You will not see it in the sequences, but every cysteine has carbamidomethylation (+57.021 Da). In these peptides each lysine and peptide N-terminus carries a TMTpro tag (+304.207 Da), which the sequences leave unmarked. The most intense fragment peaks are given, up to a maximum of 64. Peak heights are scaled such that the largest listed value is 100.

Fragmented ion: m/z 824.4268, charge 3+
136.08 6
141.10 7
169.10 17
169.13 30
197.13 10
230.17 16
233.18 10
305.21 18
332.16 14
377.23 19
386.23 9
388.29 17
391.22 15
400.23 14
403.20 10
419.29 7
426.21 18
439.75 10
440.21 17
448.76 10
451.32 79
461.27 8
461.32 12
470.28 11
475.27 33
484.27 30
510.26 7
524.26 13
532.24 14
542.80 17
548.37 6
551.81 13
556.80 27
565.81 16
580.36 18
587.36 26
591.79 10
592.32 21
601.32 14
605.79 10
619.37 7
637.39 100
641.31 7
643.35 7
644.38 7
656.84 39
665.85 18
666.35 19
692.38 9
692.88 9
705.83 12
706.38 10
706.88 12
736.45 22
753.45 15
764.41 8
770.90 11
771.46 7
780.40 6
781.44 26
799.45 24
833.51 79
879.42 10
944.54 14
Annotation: {"451.32": "y1", "580.36": "y2", "637.39": "y3", "736.45": "y4", "833.51": "y5", "461.32": "b1", "879.42": "b5", "440.21": "b5^2", "524.26": "b7^2", "605.79": "b8^2", "641.31": "b9^2", "705.83": "b10^2", "619.37": "y3-H2O", "944.54": "y6-H2O", "587.36": "b3-H3PO4", "644.38": "b4-H3PO4", "781.44": "b5-H3PO4", "391.22": "b5-H3PO4^2", "439.75": "b6-H3PO4^2", "475.27": "b7-H3PO4^2", "556.80": "b8-H3PO4^2", "592.32": "b9-H3PO4^2", "656.84": "b10-H3PO4^2", "706.38": "b11-H3PO4^2", "770.90": "b12-H3PO4^2", "141.10": "internal-PA-CO", "169.10": "internal-PA", "169.13": "internal-PV-CO", "197.13": "internal-PV", "332.16": "internal-PAY", "403.20": "internal-PAYA", "532.24": "internal-PAYAE", "136.08": "immonium Y", "305.21": "cleaved tag", "706.88": "b11-H3PO4^2 isotope"}
Proposed peptide: RGS[Phospho]GHPAYAEVEPVGEK - 99%
Modified residues: phosphorylation on S3
Molecular formula: C93[13C]14H170N25[15N]4O35P
Theoretical neutral mass: 2470.2503 Da
Precursor mass error: +3.4 ppm
Source protein: Plexin domain-containing protein 2 (Plxdc2, Q9DC11)
Protein positions: 505-521
Species: Mus musculus
Precursor neutral mass: 2470.259 Da
Stretches of unproven order: G2-H5, P6-A7, V11-E12

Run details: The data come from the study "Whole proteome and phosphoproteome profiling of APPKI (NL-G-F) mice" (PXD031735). In terms of species, the sample is from Mus musculus. Recorded for this sample: material: brain. The protease here was trypsin. Precursors were fragmented using HCD; instrument: Q Exactive HF.